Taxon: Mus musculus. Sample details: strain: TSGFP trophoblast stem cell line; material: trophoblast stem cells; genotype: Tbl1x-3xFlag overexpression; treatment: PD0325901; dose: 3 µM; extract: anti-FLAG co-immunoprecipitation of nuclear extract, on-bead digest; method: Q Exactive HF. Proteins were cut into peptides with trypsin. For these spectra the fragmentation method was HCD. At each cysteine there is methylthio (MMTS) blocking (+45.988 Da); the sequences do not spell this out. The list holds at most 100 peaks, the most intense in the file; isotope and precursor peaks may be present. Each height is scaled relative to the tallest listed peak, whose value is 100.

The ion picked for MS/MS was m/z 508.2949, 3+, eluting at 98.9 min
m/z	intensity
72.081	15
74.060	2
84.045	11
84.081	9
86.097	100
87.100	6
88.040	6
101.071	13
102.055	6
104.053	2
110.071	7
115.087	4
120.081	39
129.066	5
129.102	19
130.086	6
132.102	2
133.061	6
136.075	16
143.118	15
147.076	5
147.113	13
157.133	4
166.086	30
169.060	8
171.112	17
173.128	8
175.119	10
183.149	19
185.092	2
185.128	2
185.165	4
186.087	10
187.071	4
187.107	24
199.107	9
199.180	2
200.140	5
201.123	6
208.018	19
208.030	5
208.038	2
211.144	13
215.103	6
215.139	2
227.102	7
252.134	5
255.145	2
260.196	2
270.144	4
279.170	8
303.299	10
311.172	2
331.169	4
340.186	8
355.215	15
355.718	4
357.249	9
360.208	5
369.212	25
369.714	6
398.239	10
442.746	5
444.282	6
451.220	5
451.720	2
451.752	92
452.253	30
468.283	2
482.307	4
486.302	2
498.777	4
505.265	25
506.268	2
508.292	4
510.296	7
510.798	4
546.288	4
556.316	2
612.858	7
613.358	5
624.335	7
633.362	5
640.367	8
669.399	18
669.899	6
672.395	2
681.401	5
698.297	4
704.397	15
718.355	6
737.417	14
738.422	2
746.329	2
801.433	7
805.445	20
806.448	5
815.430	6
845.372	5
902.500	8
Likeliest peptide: GQLLRPGDLSTLPR - 99%
Modifications: none
Calculated monoisotopic mass: 1521.8627 Da
Share of listed intensity explained: 21%
Bond coverage: 5 of 13
Protein's organism: Mus musculus
Neutral mass: 1521.863 Da
Order not shown by the fragments: G1-Q2, R5-S10, T11-P13
Annotation: 74.060: imm. T, 84.045: imm. Q-NH3, 86.097: imm. L/I, 87.100: imm. L/I M+1, 88.040: imm. D, 101.071: imm. Q, 169.060: b2-NH3, 175.119: y1, 186.087: b2, 255.145: y2-NH3, 486.302: y4, 508.292: precursor³⁺, 556.316: y10²⁺, 612.858: y11²⁺, 613.358: y11²⁺ M+1, 669.399: y12²⁺, 669.899: y12²⁺ M+1